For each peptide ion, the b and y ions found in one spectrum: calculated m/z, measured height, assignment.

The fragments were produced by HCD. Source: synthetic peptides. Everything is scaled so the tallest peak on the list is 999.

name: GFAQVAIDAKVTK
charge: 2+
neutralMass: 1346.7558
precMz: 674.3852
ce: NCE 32
mz: [147.1128, 205.0972, 248.1605, 276.1343, 347.2289, 404.1928, 423.2582, 472.7924, 475.3239, 503.2613, 536.8217, 546.3610, 572.3402, 574.2984, 645.8745, 661.3879, 774.4720, 845.5091, 944.5775, 1072.6361, 1100.6099, 1143.6732]
intensity: [60, 350, 110, 240, 70, 190, 20, 30, 60, 100, 30, 180, 140, 50, 10, 260, 340, 999, 539, 100, 30, 70]
assignment: ["y1", "b2", "y2", "b3", "y3", "b4", "y8^2", "y9^2", "y4", "b5", "y10^2", "y5", "y11^2", "b6", "y12^2", "y6", "y7", "y8", "y9", "y10", "b11", "y11"]

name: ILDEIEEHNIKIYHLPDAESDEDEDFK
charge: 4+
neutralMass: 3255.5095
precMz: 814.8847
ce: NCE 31
mz: [147.1128, 227.1754, 294.1812, 342.2024, 409.2082, 471.2449, 538.2507, 584.3290, 653.2777, 698.7729, 755.3150, 782.3203, 823.8445, 874.4543, 891.7366, 897.3472, 905.3761, 929.4312, 930.9963, 984.3793, 1010.7877, 1025.9657, 1048.4824, 1093.5160, 1113.4219, 1184.4590, 1206.6001, 1272.5798, 1299.4860, 1396.5387, 1509.6227]
intensity: [197, 567, 592, 173, 99, 185, 222, 37, 123, 456, 111, 197, 25, 407, 37, 111, 25, 86, 271, 345, 518, 37, 185, 111, 99, 197, 49, 37, 99, 999, 99]
assignment: ["y1", "b2", "y2", "b3", "y3", "b4", "y4", "b5", "y5", "y12^2", "y13^2", "y6", "y14^2", "b14^2", "y22^3", "y7", "y15^2", "y23^3", "b15^2", "y8", "y25^3", "y17^2", "y26^3", "b9", "y9", "y10", "b10", "y21^2", "y11", "y12", "y13"]

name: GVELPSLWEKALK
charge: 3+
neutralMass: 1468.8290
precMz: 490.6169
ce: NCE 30
mz: [147.1128, 157.0972, 260.1969, 286.1397, 331.2340, 387.7291, 444.2711, 459.3289, 487.7871, 536.3135, 588.3715, 592.8555, 657.3768, 774.4509, 887.5349, 974.5670, 1071.6198]
intensity: [90, 320, 40, 130, 30, 10, 40, 50, 70, 999, 80, 120, 70, 180, 90, 140, 170]
assignment: ["y1", "b2", "y2", "b3", "y3", "y6^2", "y7^2", "y4", "y8^2", "y9^2", "y5", "y10^2", "y11^2", "y6", "y7", "y8", "y9"]

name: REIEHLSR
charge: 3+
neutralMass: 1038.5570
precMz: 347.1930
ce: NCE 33
mz: [175.1190, 256.6506, 262.1510, 286.1510, 333.1719, 375.2350, 399.2350, 512.2939, 528.2776, 665.3365]
intensity: [420, 290, 599, 420, 110, 999, 360, 280, 909, 100]
assignment: ["y1", "y4^2", "y2", "b2", "b5^2", "y3", "b3", "y4", "b4", "b5"]

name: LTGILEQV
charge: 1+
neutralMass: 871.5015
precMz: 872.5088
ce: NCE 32
mz: [118.0863, 215.1390, 246.1448, 272.1605, 385.2445, 498.3286, 627.3712, 755.4298]
intensity: [130, 549, 420, 789, 999, 410, 190, 270]
assignment: ["y1", "b2", "y2", "b3", "b4", "b5", "b6", "b7"]

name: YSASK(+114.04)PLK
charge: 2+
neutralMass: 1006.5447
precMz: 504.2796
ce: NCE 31
mz: [147.1128, 251.1026, 260.1969, 322.1397, 343.7134, 357.2496, 379.2320, 409.1718, 422.7480, 599.3875, 686.4196, 757.4567, 844.4887, 861.4465]
intensity: [140, 330, 50, 10, 30, 899, 70, 10, 50, 170, 440, 929, 999, 10]
assignment: ["y1", "b2", "y2", "b3", "y5^2", "y3", "y6^2", "b4", "y7^2", "y4", "y5", "y6", "y7", "b7"]

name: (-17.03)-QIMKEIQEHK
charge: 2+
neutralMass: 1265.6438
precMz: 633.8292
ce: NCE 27
mz: [147.1128, 284.1717, 413.2143, 456.2509, 484.2588, 521.7711, 541.2729, 560.7764, 613.3014, 654.3569, 726.3855, 783.3995, 854.4440, 911.4945, 983.4866, 1120.5455]
intensity: [400, 759, 160, 490, 80, 899, 400, 549, 490, 639, 290, 999, 150, 310, 370, 490]
assignment: ["y1", "y2", "y3", "y7^2", "b4", "y8^2", "y4", "b9^2", "b5", "y5", "b6", "y6", "b7", "y7", "b8", "b9"]

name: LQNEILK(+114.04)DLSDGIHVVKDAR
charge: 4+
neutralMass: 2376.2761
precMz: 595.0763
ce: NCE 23
mz: [242.1499, 246.1561, 437.2456, 477.2744, 485.2354, 489.2780, 497.7932, 534.7878, 555.3067, 556.3005, 591.3299, 593.9952, 598.3195, 598.8228, 631.6899, 655.3647, 674.7041, 692.3594, 711.3831, 712.7184, 712.8782, 755.4046, 833.9472, 890.4892]
intensity: [270, 170, 30, 80, 60, 30, 140, 130, 200, 280, 270, 250, 160, 979, 70, 200, 90, 60, 330, 999, 519, 210, 90, 40]
assignment: ["b2", "y2", "y12^3", "b7^2", "b4", "y4", "y9^2", "b8^2", "y10^2", "y14^3", "b9^2", "y15^3", "b5", "y11^2", "y16^3", "y12^2", "y17^3", "b11^2", "b18^3", "y18^3", "y13^2", "y19^3", "y14^2", "y15^2"]

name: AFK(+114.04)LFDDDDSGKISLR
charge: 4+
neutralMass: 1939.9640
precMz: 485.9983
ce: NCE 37
mz: [175.1190, 219.1128, 231.1290, 288.2030, 308.7107, 337.2214, 375.2350, 380.7374, 438.2509, 461.2507, 488.3191, 495.7644, 553.2778, 574.3348, 610.7913, 616.4141, 673.4355, 684.3255, 740.8676, 760.4676, 875.4945, 990.5214, 1105.5483, 1220.5753, 1367.6438]
intensity: [340, 160, 50, 90, 50, 100, 819, 340, 280, 490, 999, 320, 420, 200, 639, 220, 529, 340, 100, 589, 270, 180, 150, 170, 40]
assignment: ["y1", "b2", "b3^2", "y2", "y5^2", "y6^2", "y3", "y7^2", "y8^2", "b3", "y4", "y9^2", "y10^2", "b4", "y11^2", "y5", "y6", "y12^2", "y13^2", "y7", "y8", "y9", "y10", "y11", "y12"]

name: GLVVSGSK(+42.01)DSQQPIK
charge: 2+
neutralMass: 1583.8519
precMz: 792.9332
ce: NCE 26
mz: [147.1128, 171.1128, 260.1969, 270.1812, 357.2496, 369.2496, 456.2816, 485.3082, 513.3031, 536.7853, 565.2960, 608.8120, 613.3668, 658.3463, 700.3988, 707.8804, 770.4407, 815.4258, 885.4677, 985.5313, 1072.5634, 1100.5582, 1129.5848, 1216.6168, 1228.6168, 1315.6852, 1414.7537, 1438.7537]
intensity: [90, 150, 20, 739, 360, 140, 90, 80, 20, 20, 40, 190, 30, 280, 120, 70, 30, 200, 20, 130, 160, 20, 579, 999, 90, 290, 20, 20]
assignment: ["y1", "b2", "y2", "b3", "y3", "b4", "b5", "y4", "b6", "y9^2", "y10^2", "y11^2", "y5", "y12^2", "y6", "y13^2", "b8", "y7", "b9", "y8", "y9", "b11", "y10", "y11", "b12", "y12", "y13", "b14"]

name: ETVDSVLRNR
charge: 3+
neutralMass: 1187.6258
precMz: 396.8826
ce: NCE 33
mz: [175.1190, 279.6772, 289.1619, 329.2114, 372.7274, 430.2408, 445.2630, 479.7751, 530.2989, 558.3470, 744.4475]
intensity: [160, 30, 50, 60, 819, 999, 20, 460, 90, 30, 10]
assignment: ["y1", "y4^2", "y2", "y5^2", "y6^2", "y7^2", "y3", "y8^2", "y9^2", "y4", "y6"]

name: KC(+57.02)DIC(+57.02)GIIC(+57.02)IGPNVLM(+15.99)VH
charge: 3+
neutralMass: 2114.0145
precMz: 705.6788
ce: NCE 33
mz: [156.0768, 255.1452, 289.1329, 339.1409, 367.6516, 402.1806, 404.1598, 413.2180, 424.1937, 441.7287, 480.7357, 498.2708, 515.2646, 517.2439, 560.7510, 578.2861, 614.3331, 677.2745, 694.3302, 728.3760, 734.2960, 825.4287, 847.3801, 882.4502, 960.4641, 995.5342, 1120.4948, 1155.5649, 1233.5789, 1290.6003]
intensity: [649, 310, 60, 30, 130, 529, 110, 789, 250, 270, 100, 70, 699, 190, 60, 40, 220, 180, 20, 220, 589, 519, 999, 669, 509, 170, 230, 70, 30, 10]
assignment: ["y1", "y2", "b2", "b5^2", "b6^2", "y3", "b3", "y7^2", "b7^2", "y8^2", "b8^2", "y9^2", "y4", "b4", "b9^2", "y10^2", "y5", "b5", "b12^2", "y6", "b6", "y7", "b7", "y8", "b8", "y9", "b9", "y10", "b10", "b11"]